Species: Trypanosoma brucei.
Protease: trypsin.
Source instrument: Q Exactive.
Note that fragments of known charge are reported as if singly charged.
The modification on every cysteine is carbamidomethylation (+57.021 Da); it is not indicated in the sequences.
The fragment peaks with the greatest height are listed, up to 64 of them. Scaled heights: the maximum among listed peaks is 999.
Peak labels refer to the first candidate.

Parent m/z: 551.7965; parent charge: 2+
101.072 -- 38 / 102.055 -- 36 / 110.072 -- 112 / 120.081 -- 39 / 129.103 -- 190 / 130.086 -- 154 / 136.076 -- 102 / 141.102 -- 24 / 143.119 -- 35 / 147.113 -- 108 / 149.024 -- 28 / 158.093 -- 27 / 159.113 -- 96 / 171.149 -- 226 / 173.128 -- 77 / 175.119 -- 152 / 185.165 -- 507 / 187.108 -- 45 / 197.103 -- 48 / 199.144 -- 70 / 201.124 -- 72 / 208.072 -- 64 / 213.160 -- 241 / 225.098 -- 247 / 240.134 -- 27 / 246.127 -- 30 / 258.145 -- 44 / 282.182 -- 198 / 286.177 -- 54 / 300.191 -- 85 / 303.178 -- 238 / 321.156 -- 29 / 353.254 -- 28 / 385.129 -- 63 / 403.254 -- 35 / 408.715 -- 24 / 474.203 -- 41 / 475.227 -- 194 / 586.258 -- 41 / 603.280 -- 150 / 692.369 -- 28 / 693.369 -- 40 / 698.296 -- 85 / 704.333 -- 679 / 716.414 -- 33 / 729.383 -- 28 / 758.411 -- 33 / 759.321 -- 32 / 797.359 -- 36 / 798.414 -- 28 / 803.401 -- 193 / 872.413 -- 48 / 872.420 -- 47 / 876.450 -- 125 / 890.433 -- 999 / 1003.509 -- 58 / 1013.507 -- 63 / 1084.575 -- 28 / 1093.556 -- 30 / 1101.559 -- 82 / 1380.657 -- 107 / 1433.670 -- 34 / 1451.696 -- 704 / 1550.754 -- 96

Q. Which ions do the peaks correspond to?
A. 175.119 y1, 303.178 y3, 475.227 y5, 603.280 y6, 704.333 y7, 803.401 y8, 890.433 y9, 1003.509 y10, 213.160 b2, 300.191 b3, 158.093 y1-NH3, 586.258 y6-NH3, 872.420 y9-H2O, 282.182 b3-H2O, 185.165 a2, 159.113 int SV-CO, 173.128 int LS-CO, 187.108 int SV, 201.124 int LS, 101.072 immonium Q

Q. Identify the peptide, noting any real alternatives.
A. VLSVTQGDAGR
Estimated confidence: firm, 99%

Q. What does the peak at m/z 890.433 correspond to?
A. m/z 890.433 is due to y9, that is, the last 9 residues (SVTQGDAGR), charge 1+.

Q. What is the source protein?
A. MEX67-like NTF2-like domain-containing protein (Tb11.22.0004, Q386S2), residues 356 to 366.

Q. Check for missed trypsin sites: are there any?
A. Missed cleavages: none.

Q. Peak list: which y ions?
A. y1, y3, y5, y6, y7, y8, y9 and y10.